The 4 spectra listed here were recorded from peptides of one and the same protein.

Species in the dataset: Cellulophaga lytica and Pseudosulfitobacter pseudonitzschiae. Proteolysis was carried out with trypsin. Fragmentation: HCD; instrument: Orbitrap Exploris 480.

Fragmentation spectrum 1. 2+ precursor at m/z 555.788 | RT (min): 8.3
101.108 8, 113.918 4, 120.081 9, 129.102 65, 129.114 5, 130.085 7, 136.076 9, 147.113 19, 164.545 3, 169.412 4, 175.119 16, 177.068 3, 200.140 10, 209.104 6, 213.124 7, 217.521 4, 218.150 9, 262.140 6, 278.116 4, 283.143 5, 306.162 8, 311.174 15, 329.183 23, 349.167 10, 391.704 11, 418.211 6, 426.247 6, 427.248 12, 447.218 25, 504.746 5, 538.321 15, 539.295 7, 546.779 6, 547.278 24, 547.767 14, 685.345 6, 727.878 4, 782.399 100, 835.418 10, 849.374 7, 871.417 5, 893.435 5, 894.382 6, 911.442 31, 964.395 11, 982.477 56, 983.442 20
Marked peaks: 175.12 y1; 306.16 y2; 685.35 y5; 782.40 y6; 391.70 y6^2; 911.44 y7; 982.48 y8; 200.14 b2; 329.18 b3; 893.44 y7-H2O; 447.22 y7-H2O^2; 311.17 b3-H2O; 101.11 a1; 547.28 p-NH3^2; 129.11 imm R
Sequences that fit:
* KAEPEHIMR (90%)

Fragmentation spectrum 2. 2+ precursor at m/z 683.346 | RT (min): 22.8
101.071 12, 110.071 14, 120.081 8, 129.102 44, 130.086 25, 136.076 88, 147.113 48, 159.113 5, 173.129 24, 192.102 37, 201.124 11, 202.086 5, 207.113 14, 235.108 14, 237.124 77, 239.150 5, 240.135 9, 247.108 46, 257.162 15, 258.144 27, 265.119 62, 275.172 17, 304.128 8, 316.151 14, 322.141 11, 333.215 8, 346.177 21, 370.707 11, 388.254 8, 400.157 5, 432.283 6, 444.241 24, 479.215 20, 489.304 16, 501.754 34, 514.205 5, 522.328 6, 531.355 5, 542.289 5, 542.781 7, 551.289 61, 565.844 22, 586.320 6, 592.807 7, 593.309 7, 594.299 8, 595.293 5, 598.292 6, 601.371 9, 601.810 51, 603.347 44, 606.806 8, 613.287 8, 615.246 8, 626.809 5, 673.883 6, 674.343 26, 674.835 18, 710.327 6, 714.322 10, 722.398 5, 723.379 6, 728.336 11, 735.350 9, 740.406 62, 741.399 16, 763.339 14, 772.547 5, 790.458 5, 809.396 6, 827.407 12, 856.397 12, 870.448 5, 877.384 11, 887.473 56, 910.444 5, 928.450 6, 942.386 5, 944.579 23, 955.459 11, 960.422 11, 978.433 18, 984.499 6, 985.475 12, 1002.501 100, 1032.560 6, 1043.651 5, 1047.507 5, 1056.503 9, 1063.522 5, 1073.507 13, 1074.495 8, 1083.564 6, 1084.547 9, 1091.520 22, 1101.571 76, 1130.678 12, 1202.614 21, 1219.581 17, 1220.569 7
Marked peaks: 147.11 y1; 275.17 y2; 388.25 y3; 489.30 y4; 603.35 y5; 740.41 y6; 370.71 y6^2; 887.47 y7; 444.24 y7^2; 1002.50 y8; 501.75 y8^2; 1101.57 y9; 551.29 y9^2; 1202.61 y10; 601.81 y10^2; 265.12 b2; 479.22 b4; 763.34 b6; 877.38 b7; 978.43 b8; 1091.52 b9; 1219.58 b10; 129.10 y1-H2O; 130.09 y1-NH3; 257.16 y2-H2O; 258.14 y2-NH3; 586.32 y5-NH3; 722.40 y6-H2O; 723.38 y6-NH3; 870.45 y7-NH3; 984.50 y8-H2O; 985.48 y8-NH3; 1083.56 y9-H2O; 1084.55 y9-NH3; 542.29 y9-H2O^2; 542.78 y9-NH3^2; 592.81 y10-H2O^2; 247.11 b2-H2O; 346.18 b3-H2O; 960.42 b8-H2O; 1073.51 b9-H2O; 1074.50 b9-NH3; 237.12 a2; 735.35 a6; 1063.52 a9; 674.34 p-H2O^2; 674.84 p-NH3^2; 173.13 internal TV-CO; 201.12 internal TV; 316.15 internal TVD; 514.21 internal DFHN; 101.07 imm Q; 110.07 imm H; 120.08 imm F; 136.08 imm Y; 593.31 y10-H2O^2 M+1
Sequences that fit:
* YTVDFHNTLQK (99%)
Likely co-fragmented peptide: YASVGDKIVVSVK (2+, m/z 682.89): 235.11 b2; 322.14 b3; 333.22 y3; 432.28 y4; 531.36 y5; 944.58 y9; 1043.65 y10; 1130.68 y11

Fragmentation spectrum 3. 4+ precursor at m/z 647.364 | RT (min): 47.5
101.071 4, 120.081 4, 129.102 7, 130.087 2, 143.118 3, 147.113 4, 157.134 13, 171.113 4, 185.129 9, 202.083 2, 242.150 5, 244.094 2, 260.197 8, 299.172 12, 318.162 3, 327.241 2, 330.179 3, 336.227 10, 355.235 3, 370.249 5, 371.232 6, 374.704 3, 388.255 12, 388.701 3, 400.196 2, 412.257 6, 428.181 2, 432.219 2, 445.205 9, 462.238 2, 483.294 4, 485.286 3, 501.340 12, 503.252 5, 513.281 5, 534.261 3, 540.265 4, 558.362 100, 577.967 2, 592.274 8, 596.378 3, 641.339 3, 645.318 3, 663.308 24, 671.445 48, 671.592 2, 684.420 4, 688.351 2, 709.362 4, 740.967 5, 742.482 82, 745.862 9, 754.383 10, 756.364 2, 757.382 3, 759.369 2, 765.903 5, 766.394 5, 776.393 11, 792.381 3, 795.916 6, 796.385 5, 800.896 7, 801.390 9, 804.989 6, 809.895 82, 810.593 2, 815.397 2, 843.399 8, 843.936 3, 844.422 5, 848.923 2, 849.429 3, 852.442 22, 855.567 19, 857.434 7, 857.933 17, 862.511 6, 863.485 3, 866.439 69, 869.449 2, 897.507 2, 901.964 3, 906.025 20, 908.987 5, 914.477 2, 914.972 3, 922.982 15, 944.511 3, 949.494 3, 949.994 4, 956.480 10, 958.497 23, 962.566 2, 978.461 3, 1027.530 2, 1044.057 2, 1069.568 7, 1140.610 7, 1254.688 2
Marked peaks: 147.11 y1; 260.20 y2; 388.26 y3; 501.34 y4; 558.36 y5; 671.45 y6; 336.23 y6^2; 742.48 y7; 855.57 y8; 684.42 y12^2; 740.97 y13^2; 804.99 y14^2; 862.51 y15^2; 906.03 y16^2; 962.57 y17^2; 202.08 b2; 330.18 b3; 445.21 b4; 592.27 b5; 663.31 b6; 776.39 b7; 388.70 b7^2; 432.22 b8^2; 978.46 b9; 688.35 b12^2; 745.86 b13^2; 809.90 b14^2; 540.27 b14^3; 866.44 b15^2; 577.97 b15^3; 922.98 b16^2; 958.50 b17^2; 129.10 y1-H2O; 130.09 y1-NH3; 371.23 y3-NH3; 897.51 y16-NH3^2; 428.18 b4-NH3; 759.37 b7-NH3; 800.90 b14-H2O^2; 801.39 b14-NH3^2; 857.43 b15-H2O^2; 857.93 b15-NH3^2; 914.48 b16-NH3^2; 949.49 b17-H2O^2; 949.99 b17-NH3^2; 143.12 internal IG-CO; 157.13 internal AL-CO; 171.11 internal IG; 185.13 internal AL; 242.15 internal QI; 244.09 internal DQ; 299.17 internal GIQ; 355.24 internal QLL; 400.20 internal RDQ; 412.26 internal IGIQ; 462.24 internal KDFA; 513.28 internal DQIR; 101.07 imm Q; 120.08 imm F; 914.97 b16-NH3^2 M+1
Sequences that fit:
* SNKDFALSDQIRDQLLAIGIQLK (99%)

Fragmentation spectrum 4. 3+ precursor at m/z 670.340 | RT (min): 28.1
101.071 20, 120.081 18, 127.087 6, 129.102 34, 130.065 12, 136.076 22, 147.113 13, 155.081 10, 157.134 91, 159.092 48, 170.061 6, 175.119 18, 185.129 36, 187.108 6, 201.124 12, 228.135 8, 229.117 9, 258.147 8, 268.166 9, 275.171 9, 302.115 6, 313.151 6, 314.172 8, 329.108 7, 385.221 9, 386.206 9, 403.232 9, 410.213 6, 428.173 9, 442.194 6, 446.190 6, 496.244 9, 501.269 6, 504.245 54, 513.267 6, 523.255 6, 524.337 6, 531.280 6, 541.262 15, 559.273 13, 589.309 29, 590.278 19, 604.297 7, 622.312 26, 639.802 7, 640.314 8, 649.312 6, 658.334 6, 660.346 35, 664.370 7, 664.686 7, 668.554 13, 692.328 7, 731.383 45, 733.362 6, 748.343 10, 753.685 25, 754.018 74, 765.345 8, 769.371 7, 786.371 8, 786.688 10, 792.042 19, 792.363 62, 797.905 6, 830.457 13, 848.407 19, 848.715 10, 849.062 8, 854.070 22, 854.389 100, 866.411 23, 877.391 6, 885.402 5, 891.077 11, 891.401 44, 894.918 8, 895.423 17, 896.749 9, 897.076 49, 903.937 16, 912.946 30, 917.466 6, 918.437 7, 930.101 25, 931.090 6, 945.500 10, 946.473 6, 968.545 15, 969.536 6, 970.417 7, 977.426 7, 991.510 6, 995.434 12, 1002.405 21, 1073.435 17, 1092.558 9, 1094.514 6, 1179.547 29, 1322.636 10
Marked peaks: 147.11 y1; 275.17 y2; 403.23 y3; 589.31 y4; 660.35 y5; 731.38 y6; 830.46 y7; 1092.56 y9; 1322.64 y11; 769.37 y13^2; 797.91 y14^2; 848.41 y15^2; 912.95 y16^2; 185.13 b2; 314.17 b3; 559.27 b6; 917.47 b9; 1179.55 b11; 590.28 b11^2; 639.80 b12^2; 129.10 y1-H2O; 258.15 y2-NH3; 385.22 y3-H2O; 386.21 y3-NH3; 903.94 y16-H2O^2; 541.26 b6-H2O; 157.13 a2; 531.28 a6; 101.07 imm Q; 120.08 imm F; 159.09 imm W
Sequences that fit:
* AIETGSKTEFDVAAWQQK (99%)

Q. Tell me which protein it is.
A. Cysteine--tRNA ligase (cysS, F0RGD0, Cellulophaga lytica).

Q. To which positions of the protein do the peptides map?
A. YTVDFHNTLQK (109-119), KAEPEHIMR (206-214), AIETGSKTEFDVAAWQQK (357-374), SNKDFALSDQIRDQLLAIGIQLK (461-483).

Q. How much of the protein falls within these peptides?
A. Coverage: 61 of 494 residues, 12%.